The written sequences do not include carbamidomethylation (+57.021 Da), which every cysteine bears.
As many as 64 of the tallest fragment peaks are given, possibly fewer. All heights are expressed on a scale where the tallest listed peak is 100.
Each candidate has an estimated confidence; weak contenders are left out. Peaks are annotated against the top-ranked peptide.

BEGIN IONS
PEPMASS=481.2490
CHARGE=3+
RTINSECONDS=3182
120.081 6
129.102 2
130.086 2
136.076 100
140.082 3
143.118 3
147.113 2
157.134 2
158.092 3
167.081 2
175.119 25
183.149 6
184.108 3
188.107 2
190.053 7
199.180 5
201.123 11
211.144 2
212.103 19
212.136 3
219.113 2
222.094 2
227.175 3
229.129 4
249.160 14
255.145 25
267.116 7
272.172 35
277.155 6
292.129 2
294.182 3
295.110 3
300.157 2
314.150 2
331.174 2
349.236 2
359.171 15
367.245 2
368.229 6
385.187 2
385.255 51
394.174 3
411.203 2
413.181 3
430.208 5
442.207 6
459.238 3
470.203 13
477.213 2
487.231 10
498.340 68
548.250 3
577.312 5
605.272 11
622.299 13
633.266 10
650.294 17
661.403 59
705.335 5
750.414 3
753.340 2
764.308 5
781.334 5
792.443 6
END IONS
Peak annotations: 175.12 is y1, 272.17 is y2, 385.26 is y3, 498.34 is y4, 661.40 is y5, 792.44 is y6, 212.10 is b2, 359.17 is b3, 430.21 is b4, 487.23 is b5, 650.29 is b6, 781.33 is b7, 158.09 is y1-NH3, 255.15 is y2-NH3, 367.25 is y3-H2O, 368.23 is y3-NH3, 413.18 is b4-NH3, 470.20 is b5-NH3, 633.27 is b6-NH3, 764.31 is b7-NH3, 184.11 is a2, 331.17 is a3, 459.24 is a5, 622.30 is a6, 753.34 is a7, 183.15 is internal LP-CO, 199.18 is internal IL-CO, 211.14 is internal LP, 219.11 is internal FA, 227.18 is internal IL, 249.16 is internal YI-CO, 267.12 is internal YM-CO, 277.16 is internal YI, 292.13 is internal AGY, 295.11 is internal YM, 120.08 is imm F, 136.08 is imm Y
Top candidate: PNFAGYMYILPR
Confidence: very strong, 99%
Modifications: none
Calculated mass: 1440.7224 Da
Share of listed intensity explained: 85%
Cleavages seen: 10 of 11
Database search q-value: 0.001
Order not fixed by the main ion series: P1-N2

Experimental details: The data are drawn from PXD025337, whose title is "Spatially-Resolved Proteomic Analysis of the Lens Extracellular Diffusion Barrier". Sample species: Bos taurus. Sample details: material: lens cortex (laser capture microdissected). The digestion used trypsin. The instrument was Q Exactive Plus, and the fragmentation method was HCD.